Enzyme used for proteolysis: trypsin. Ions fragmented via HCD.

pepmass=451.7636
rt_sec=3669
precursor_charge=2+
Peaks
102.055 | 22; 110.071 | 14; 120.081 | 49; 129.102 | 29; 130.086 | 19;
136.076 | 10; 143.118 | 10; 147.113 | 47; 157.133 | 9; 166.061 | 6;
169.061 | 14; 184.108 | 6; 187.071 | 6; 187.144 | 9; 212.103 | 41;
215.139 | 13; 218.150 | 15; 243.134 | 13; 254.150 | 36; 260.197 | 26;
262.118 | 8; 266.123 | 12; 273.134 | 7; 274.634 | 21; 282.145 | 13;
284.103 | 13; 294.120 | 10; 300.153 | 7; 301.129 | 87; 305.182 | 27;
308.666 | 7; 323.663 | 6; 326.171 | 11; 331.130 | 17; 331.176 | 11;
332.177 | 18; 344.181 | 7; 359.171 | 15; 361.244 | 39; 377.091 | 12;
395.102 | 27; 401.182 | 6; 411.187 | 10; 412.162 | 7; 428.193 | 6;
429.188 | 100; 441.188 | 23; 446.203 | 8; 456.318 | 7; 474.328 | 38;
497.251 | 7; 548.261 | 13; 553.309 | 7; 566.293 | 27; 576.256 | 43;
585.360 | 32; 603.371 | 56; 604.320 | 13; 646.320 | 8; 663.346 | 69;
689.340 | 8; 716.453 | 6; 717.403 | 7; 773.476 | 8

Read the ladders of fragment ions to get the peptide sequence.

The precursor, m/z 451.7636 with charge state 2+, has neutral mass 901.513 Da.

y-ion series, C-terminus onward, starting at 19.018 (water plus a proton):
y1 147.113: +128.095 = K
y2 260.197: +113.084 = L/I
y3 361.244: +101.047 = T
y4 474.328: +113.084 = L/I
y5 603.371: +129.043 = E
y6 716.453: +113.082 = L/I
y7 773.476: +57.023 = G
Step from the final y ion to the whole peptide (MH+): 129.04 = E

The b-ion series, read from the N-terminus, with a start of 1.007 (one proton):
b(n) 187.071: +186.064 = maybe W, or A + D, or E + G; order not shown
b(n) 300.153: +113.082 = L/I

For the matched peptide, EGIELTLK, the calculated mass is 901.512 Da. The steps do not tell L from I, so the letters chosen there are not shown by the ladders.

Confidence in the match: 0.99
Matched peaks: 147.113 y1, 260.197 y2, 361.244 y3, 474.328 y4, 603.371 y5, 716.453 y6, 773.476 y7, 187.071 b2, 300.153 b3, 129.102 y1-H2O, 130.086 y1-NH3, 456.318 y4-H2O, 585.360 y5-H2O, 169.061 b2-H2O, 282.145 b3-H2O, 411.187 b4-H2O, 102.055 a1, 326.171 ELT-H2O internal, 344.181 ELT internal
Probable second peptide in the scan: YHQFLPNFSAK, charge 3, m/z 451.23; its peaks: 218.150 y2, 301.129 b2, 305.182 y3, 429.188 b3, 566.293 y5, 576.256 b4, 663.346 y6, 689.340 b5